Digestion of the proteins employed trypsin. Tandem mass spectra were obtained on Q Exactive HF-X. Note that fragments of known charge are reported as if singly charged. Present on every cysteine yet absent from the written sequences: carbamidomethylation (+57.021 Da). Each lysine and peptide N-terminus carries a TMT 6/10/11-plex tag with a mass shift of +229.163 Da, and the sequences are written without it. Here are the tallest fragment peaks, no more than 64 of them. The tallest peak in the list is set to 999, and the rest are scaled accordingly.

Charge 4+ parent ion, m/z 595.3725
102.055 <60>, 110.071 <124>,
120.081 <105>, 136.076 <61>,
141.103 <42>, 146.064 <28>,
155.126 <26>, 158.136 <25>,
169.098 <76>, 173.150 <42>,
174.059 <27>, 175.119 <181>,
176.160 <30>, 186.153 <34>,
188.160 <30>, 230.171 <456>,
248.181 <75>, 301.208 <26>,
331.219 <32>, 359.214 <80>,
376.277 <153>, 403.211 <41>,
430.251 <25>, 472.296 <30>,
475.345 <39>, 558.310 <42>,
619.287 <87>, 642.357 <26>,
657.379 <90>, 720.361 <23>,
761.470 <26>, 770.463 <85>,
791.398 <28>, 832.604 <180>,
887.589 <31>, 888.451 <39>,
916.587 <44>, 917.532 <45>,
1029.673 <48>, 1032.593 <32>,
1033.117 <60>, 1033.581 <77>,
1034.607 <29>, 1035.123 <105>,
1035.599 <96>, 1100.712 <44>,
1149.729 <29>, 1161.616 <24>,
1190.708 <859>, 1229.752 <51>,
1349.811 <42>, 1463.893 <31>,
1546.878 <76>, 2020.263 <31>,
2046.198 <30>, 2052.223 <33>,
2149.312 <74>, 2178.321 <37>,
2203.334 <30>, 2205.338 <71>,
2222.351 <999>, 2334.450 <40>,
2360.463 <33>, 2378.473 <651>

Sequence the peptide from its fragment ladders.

The 4+ precursor at m/z 595.3725 corresponds to a neutral mass of 2377.461 Da.

The y ladder begins at 19.018 (water plus a proton) and is read from the C-terminus:
y1 376.277: +357.259 = K(+229.16)
y2 475.345: +99.068 = V
y3 832.604: +357.259 = K(+229.16)
y(n) 1149.729: +317.125 = perhaps M + W (order unknown)
y(n) 1349.811: +200.082 = perhaps A + E (order unknown)
y(n) 2020.263: +670.452 = a gap, left open
What is left from the last y ion to MH+: 358.21 = E with the terminal +229.16

b ladder (N-terminus first), start = proton (1.007):
b1 359.214: +358.207 = E with the terminal +229.16
b2 472.296: +113.082 = L/I
b4 916.587: +444.291 = perhaps K(+229.16) + S (order unknown)
b5 1029.673: +113.086 = L/I
b6 1100.712: +71.039 = A
b7 1229.752: +129.040 = E
b(n) 1546.878: +317.126 = perhaps M + W (order unknown)
From the last b ion up to MH+ less water: 813.58 = a gap, left open

That gives EL[444.291 Da]LAE[317.126 Da]KVK; these steps do not settle the rest. I and L are not distinguished.

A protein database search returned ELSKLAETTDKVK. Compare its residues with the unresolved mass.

- SK[TMT6plex]: calculated 444.290, observed 444.291
- TTD: calculated 317.122, observed 317.126
The peptide's calculated mass is 2377.460 Da.

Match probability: 0.99
Assigned peaks: 102.055 imm. E, 230.171 intact tag, 331.219 a1, 359.214 b1, 376.277 y1, 472.296 b2, 475.345 y2, 832.604 y3, 916.587 b4, 1029.673 b5, 1100.712 b6, 1149.729 y6, 1229.752 b7, 1349.811 y8, 1546.878 b10, 2020.263 y12, 2378.473 precursor